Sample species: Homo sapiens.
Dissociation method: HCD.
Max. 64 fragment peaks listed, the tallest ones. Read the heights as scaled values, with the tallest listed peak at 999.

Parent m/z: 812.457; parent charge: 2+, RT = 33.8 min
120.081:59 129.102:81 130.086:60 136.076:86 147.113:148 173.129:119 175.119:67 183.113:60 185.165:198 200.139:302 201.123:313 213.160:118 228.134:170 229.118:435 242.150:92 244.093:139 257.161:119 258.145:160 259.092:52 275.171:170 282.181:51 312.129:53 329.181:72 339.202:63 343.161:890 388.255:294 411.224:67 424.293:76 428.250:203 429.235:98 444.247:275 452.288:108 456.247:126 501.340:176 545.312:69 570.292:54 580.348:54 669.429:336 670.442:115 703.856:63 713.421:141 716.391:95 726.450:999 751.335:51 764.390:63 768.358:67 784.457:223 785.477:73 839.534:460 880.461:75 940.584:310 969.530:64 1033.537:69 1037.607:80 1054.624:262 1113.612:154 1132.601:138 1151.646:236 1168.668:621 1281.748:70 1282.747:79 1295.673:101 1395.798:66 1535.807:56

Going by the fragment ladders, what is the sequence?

A neutral mass of 1622.899 Da follows from the precursor at m/z 812.457 with charge 2+.

The y ions, taken from the C-terminus, build up from water plus a proton (19.018):
y1 147.113: +128.095 = K
y2 275.171: +128.058 = Q
y3 388.255: +113.084 = L/I
y4 501.340: +113.085 = L/I
y6 669.429: +168.089 = a gap that could be A + P
y7 726.450: +57.021 = G
y8 839.534: +113.084 = L/I
y9 940.584: +101.050 = T
y10 1054.624: +114.040 = N
y11 1168.668: +114.044 = N
y12 1281.748: +113.080 = L/I
y13 1395.798: +114.050 = N
Interval from the last y ion to the full peptide (MH+): 228.11 = a gap that could be D + L/I, or E + V, or M + P

Here is the b series, read from the N-terminus and starting from a proton (1.007):
b2 229.118: +228.111 = a gap that could be D + L/I, or E + V, or M + P
b3 343.161: +114.043 = N
b4 456.247: +113.086 = L/I
b5 570.292: +114.045 = N

The steps fix [gap 228.111]NLNNTLG[gap 168.089]LLQK, where a mass stands for residues that they leave open. L stands for leucine or isoleucine, which have the same mass.

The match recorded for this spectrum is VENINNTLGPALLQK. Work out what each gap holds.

Gap 228.111 -> VE (228.111)
Gap 168.089 -> PA (168.090)
Calculated mass 1622.899 Da; observed 1622.899 Da.

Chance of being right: 0.99
Ions assigned: [(129.102, "y1-H2O"), (130.086, "y1-NH3"), (147.113, "y1"), (200.139, "int NI-CO"), (201.123, "a2"), (228.134, "int NI"), (229.118, "b2"), (242.150, "int LQ"), (244.093, "int EN"), (257.161, "y2-H2O"), (258.145, "y2-NH3"), (275.171, "y2"), (282.181, "int PAL"), (329.181, "int NTL"), (339.202, "int LGPA"), (343.161, "b3"), (388.255, "y3"), (428.250, "a4"), (456.247, "b4"), (501.340, "y4"), (570.292, "b5"), (669.429, "y6"), (726.450, "y7"), (768.358, "b7-NH3"), (839.534, "y8"), (940.584, "y9"), (1037.607, "y10-NH3"), (1054.624, "y10"), (1151.646, "y11-NH3"), (1168.668, "y11"), (1281.748, "y12"), (1282.747, "y12 iso1"), (1395.798, "y13")]